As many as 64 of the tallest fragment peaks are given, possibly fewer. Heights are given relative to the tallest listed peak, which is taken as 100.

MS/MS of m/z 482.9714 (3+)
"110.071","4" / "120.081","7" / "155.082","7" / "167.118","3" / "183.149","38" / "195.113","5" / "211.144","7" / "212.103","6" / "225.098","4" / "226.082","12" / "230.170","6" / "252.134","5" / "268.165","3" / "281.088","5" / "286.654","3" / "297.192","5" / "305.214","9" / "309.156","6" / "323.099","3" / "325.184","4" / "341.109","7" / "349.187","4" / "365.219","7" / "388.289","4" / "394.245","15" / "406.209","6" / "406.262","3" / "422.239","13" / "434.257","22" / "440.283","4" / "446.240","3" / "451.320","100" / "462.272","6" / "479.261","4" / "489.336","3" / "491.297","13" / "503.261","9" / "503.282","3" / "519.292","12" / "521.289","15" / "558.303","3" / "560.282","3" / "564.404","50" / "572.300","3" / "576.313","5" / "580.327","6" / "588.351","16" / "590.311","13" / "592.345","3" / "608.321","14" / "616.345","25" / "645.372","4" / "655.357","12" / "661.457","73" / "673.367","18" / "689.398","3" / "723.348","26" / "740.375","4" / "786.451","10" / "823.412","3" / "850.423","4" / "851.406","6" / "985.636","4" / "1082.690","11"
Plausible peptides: {"LGPPPPGGLPIK[+304.2071]": "very high, 99%"}
Molecular formula: C63[13C]7H116N14[15N]2O16
Calculated monoisotopic mass: 1445.8931 Da
Intensity explained: 66%
Cleavages seen: 8 of 11
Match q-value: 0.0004
Protein: CRACD like (Cracdl, A0A8I6AQQ3)
Position in protein: 161-172
Neutral mass: 1445.892 Da
Residues the ladder does not order: L1-P3, P6-G7
What each peak is:
"110.071","4" "n/a" / "120.081","7" "n/a" / "155.082","7" "internal GP" / "167.118","3" "internal PP-CO" / "183.149","38" "internal LP-CO" / "195.113","5" "internal PP" / "211.144","7" "internal LP" / "212.103","6" "internal PGG" / "225.098","4" "n/a" / "226.082","12" "n/a" / "230.170","6" "n/a" / "252.134","5" "internal GPP" / "268.165","3" "b3" / "281.088","5" "n/a" / "286.654","3" "n/a" / "297.192","5" "n/a" / "305.214","9" "cleaved tag" / "309.156","6" "internal PPGG" / "323.099","3" "n/a" / "325.184","4" "n/a" / "341.109","7" "n/a" / "349.187","4" "internal GPPP" / "365.219","7" "b4" / "388.289","4" "n/a" / "394.245","15" "n/a" / "406.209","6" "internal PPPGG" / "406.262","3" "n/a" / "422.239","13" "internal PPGGL" / "434.257","22" "n/a" / "440.283","4" "n/a" / "446.240","3" "internal PPPPG" / "451.320","100" "y1" / "462.272","6" "b5" / "479.261","4" "n/a" / "489.336","3" "n/a" / "491.297","13" "n/a" / "503.261","9" "internal PPPPGG" / "503.282","3" "n/a" / "519.292","12" "internal PPPGGL" / "521.289","15" "n/a" / "558.303","3" "n/a" / "560.282","3" "n/a" / "564.404","50" "y2" / "572.300","3" "n/a" / "576.313","5" "n/a" / "580.327","6" "n/a" / "588.351","16" "a7" / "590.311","13" "n/a" / "592.345","3" "n/a" / "608.321","14" "n/a" / "616.345","25" "b7" / "645.372","4" "a8" / "655.357","12" "b8-H2O" / "661.457","73" "y3" / "673.367","18" "b8" / "689.398","3" "n/a" / "723.348","26" "n/a" / "740.375","4" "n/a" / "786.451","10" "b9" / "823.412","3" "n/a" / "850.423","4" "n/a" / "851.406","6" "n/a" / "985.636","4" "y7" / "1082.690","11" "y8"

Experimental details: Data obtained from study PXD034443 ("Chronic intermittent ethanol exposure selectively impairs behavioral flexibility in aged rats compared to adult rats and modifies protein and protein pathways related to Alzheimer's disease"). Sampled organism(s): Rattus norvegicus. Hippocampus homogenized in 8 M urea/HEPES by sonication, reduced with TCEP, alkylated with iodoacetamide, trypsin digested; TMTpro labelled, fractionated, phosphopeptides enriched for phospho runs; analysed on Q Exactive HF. For digestion, trypsin was used. MS instrument: Q Exactive HF.